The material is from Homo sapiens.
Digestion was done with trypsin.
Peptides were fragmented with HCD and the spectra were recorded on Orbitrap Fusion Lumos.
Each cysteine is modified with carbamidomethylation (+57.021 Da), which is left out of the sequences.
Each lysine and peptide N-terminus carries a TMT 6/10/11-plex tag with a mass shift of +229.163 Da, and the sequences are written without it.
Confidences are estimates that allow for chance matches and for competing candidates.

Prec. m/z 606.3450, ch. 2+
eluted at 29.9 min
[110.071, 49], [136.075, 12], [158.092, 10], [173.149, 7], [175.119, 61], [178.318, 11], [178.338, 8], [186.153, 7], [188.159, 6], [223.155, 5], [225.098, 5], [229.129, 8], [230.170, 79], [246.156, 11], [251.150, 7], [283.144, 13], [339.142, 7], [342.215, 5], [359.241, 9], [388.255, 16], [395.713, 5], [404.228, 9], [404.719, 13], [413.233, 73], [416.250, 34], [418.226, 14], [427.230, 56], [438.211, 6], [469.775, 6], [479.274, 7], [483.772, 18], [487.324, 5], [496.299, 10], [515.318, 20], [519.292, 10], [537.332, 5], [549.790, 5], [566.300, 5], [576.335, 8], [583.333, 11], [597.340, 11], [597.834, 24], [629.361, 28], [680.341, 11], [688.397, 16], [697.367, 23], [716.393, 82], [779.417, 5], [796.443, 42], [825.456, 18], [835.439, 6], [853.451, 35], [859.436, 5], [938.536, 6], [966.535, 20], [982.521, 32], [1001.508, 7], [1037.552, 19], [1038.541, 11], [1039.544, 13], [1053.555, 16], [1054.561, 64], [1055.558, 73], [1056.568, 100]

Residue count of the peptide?
8 residues long.

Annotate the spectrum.
175.119 y1, 246.156 y2, 359.241 y3, 496.299 y4, 583.333 y5, 697.367 y6, 796.443 y7, 416.250 b1, 515.318 b2, 629.361 b3, 716.393 b4, 853.451 b5, 427.230 b5²⁺, 966.535 b6, 483.772 b6²⁺, 519.292 b7²⁺, 158.092 y1-NH3, 229.129 y2-NH3, 342.215 y3-NH3, 479.274 y4-NH3, 566.300 y5-NH3, 680.341 y6-NH3, 779.417 y7-NH3, 835.439 b5-H2O, 418.226 b5-H2O²⁺, 388.255 a1, 487.324 a2, 688.397 a4, 825.456 a5, 938.536 a6, 597.340 precursor-H2O²⁺, 597.834 precursor-NH3²⁺, 223.155 internal HL-CO, 225.098 internal SH, 251.150 internal HL, 339.142 internal NSH, 438.211 internal VNSH, 110.071 imm(H), 230.170 cleaved tag

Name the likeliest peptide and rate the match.
1. WVNSHLAR - very strong

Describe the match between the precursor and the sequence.
Calculation gives m/z 606.3460, hence an error of -1.6 ppm.

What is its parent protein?
Spectrin beta chain, erythrocytic (SPTB, P11277), residues 63 to 70 (shared; other genes: 3).